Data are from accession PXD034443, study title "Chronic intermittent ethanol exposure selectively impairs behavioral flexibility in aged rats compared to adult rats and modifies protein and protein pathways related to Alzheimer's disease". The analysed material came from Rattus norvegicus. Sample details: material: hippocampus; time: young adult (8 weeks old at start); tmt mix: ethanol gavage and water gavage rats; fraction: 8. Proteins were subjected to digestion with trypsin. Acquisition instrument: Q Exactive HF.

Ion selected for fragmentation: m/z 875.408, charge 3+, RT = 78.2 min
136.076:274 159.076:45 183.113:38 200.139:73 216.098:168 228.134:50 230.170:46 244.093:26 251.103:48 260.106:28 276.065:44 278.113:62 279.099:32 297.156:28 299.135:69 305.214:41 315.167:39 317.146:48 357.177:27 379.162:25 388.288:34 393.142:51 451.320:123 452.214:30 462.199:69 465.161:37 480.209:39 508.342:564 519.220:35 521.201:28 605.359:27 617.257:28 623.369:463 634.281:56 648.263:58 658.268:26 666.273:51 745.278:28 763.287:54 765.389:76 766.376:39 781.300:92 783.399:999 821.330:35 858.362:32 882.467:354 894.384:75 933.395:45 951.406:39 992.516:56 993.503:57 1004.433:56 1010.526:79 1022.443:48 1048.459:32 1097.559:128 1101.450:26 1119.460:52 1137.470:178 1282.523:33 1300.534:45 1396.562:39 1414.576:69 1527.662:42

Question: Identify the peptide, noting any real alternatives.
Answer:
#1 TGGTYGEDLGADYNLSQVC[Carbamidomethyl]DGK[TMTpro] | secure

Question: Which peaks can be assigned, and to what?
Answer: y1 = 451.320, y2 = 508.342, y3 = 623.369, y4 = 783.399, y5 = 882.467, y6 = 1010.526, y7 = 1097.559, b2 = 159.076, b3 = 216.098, b4 = 317.146, b5 = 480.209, b7 = 666.273, b8 = 781.300, b9 = 894.384, b10 = 951.406, b11 = 1022.443, b12 = 1137.470, b13 = 1300.534, b14 = 1414.576, b15 = 1527.662, y3-18 = 605.359, y4-18 = 765.389, y4-17 = 766.376, y6-18 = 992.516, y6-17 = 993.503, b4-18 = 299.135, b5-18 = 462.199, b6-18 = 519.220, b7-18 = 648.263, b8-18 = 763.287, b10-18 = 933.395, b11-18 = 1004.433, b12-18 = 1119.460, b13-18 = 1282.523, b14-18 = 1396.562, a5 = 452.214, int(NL-28) = 200.139, int(NL) = 228.134, int(GAD) = 244.093, int(DY-28) = 251.103, int(VC[Carbamidomethyl]) = 260.106, int(C[Carbamidomethyl]D) = 276.065, int(YN) = 278.113, int(DY) = 279.099, int(NLS-18) = 297.156, int(NLS) = 315.167, int(DLGA) = 357.177, int(GGTY) = 379.162, int(DYN) = 393.142, int(YGED) = 465.161, Y immonium = 136.076, whole tag = 305.214

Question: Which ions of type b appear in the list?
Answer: b2, b3, b4, b5, b7, b8, b9, b10, b11, b12, b13, b14 and b15.

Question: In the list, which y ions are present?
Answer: y1, y2, y3, y4, y5, y6 and y7.